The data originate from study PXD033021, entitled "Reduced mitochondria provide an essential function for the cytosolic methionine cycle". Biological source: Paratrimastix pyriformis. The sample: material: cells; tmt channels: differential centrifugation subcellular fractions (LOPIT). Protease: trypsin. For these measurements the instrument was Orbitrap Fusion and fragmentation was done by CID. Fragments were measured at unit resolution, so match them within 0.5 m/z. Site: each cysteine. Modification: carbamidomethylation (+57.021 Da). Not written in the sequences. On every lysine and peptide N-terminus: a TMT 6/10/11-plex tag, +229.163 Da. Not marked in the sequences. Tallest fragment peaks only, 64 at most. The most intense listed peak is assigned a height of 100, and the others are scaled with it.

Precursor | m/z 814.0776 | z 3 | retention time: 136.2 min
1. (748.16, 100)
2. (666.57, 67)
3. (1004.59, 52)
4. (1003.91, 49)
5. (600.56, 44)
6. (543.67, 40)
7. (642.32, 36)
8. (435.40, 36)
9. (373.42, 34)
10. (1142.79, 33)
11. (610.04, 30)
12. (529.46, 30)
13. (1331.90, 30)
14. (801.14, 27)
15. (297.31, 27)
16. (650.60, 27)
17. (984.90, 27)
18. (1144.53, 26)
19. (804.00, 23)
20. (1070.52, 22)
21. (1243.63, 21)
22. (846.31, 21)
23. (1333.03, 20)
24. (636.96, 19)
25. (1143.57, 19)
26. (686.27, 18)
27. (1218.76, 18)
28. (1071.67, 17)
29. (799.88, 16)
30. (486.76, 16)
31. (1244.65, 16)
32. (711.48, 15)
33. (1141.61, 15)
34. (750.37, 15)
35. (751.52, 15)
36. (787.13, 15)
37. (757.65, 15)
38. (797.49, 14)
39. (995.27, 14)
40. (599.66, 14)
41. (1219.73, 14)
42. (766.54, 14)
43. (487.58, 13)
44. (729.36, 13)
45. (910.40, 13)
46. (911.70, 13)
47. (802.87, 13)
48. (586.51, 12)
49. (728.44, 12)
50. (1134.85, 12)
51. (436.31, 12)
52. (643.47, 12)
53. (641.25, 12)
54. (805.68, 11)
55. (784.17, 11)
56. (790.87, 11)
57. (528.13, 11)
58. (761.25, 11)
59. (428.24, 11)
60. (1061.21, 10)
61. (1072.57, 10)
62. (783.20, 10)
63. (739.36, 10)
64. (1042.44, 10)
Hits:
- EDRDVQLLTACCLSDLFR (confident, 99%)
Mods: only the fixed ones
Elemental formula: C100[13C]4H171N28[15N]O34S2
Monoisotopic mass: 2439.2089 Da
Backbone bonds with an ion: 8 of 17
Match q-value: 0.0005
Taxon: Paratrimastix pyriformis
Peaks accounted for:
* 373.42 = b_4 2+
* 435.40 = y_3
* 436.31 = y_3 iso1
* 486.76 = b_6 2+
* 543.67 = b_7 2+
* 650.60 = b_9 2+
* 686.27 = b_10 2+
* 728.44 = b_4-NH3
* 750.37 = y_6
* 846.31 = b_12 2+
* 910.40 = y_7
* 1003.91 = b_15 2+
* 1070.52 = y_8
* 1071.67 = y_8 iso1
* 1141.61 = y_9